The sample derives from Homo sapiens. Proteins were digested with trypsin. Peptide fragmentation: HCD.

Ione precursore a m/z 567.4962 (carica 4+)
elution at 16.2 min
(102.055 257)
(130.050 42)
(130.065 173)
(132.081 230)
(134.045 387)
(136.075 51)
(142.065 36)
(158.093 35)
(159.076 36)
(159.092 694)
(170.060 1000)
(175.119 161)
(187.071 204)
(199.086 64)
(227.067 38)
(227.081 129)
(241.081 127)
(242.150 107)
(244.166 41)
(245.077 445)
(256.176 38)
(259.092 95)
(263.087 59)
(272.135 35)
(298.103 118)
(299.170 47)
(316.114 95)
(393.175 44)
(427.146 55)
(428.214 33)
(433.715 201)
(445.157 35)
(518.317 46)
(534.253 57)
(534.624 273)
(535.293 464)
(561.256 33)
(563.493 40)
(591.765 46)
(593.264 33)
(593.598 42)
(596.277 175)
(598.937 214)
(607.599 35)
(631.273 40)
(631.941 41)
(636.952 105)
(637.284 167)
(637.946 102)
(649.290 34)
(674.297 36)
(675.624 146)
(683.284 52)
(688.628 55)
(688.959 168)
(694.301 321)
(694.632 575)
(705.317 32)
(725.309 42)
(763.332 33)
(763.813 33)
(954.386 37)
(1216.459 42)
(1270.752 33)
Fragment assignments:
- 136.075: imm Y
- 158.093: y1-NH3+
- 159.092: imm W
- 175.119: y1+
- 272.135: y2-NH3+
- 433.715: y7++
- 534.253: y9++
- 561.256: y14+++
- 591.765: y10++
- 596.277: y5+
- 637.284: y16+++
- 694.301: y18+++
- 694.632: y18+++ iso1
- 725.309: b6-NH3+
- 954.386: b8-NH3+
Leading candidate: WGNNNRDNNN[+0.9840]SNNRGSYNR
Probability correct: 0.75
Next best: WGNNNRDNNNSN[+0.9840]NRGSYNR - 0.10; another sequence or form - 0.15
Source protein: Heterogeneous nuclear ribonucleoprotein U-like protein 1 (HNRNPUL1, Q9BUJ2) | Observed mass: 2265.956 Da